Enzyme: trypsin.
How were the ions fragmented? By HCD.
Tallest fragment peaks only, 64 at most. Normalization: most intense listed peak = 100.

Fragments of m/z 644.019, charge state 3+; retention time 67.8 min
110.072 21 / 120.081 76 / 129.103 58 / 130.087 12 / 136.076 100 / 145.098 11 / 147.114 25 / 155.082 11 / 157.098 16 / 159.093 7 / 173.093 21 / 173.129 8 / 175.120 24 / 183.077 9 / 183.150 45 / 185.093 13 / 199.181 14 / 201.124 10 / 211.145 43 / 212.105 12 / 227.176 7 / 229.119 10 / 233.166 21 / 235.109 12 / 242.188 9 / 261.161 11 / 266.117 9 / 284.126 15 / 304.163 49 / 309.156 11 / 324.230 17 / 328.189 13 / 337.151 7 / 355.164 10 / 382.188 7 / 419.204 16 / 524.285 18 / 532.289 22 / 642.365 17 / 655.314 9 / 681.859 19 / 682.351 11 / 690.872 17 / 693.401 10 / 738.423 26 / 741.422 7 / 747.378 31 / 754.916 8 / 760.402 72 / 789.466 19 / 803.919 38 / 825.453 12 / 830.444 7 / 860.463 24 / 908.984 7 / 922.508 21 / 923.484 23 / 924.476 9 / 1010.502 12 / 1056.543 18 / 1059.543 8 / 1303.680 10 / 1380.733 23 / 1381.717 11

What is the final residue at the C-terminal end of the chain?
Arginine [R].

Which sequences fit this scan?
IPLLMSLDIYVPRDER
Confidence: very high
Could also be: none in contention

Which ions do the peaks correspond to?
{"136.076": "Imm-Y", "175.120": "y1", "183.150": "a2", "211.145": "b2", "304.163": "y2", "324.230": "b3", "524.285": "y8++", "655.314": "y5-NH3", "681.859": "y11++", "747.378": "y12++", "803.919": "y13++", "860.463": "y14++", "908.984": "y15++"}

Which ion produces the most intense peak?
The identity of the m/z 136.076 peak is Imm-Y: the immonium ion of tyrosine.

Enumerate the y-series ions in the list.
y1, y2, y8, y11, y12, y13, y14 and y15.

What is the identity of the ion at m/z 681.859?
The peak at m/z 681.859 comes from y11++, that is, the last 11 residues (SLDIYVPRDER), charge 2+.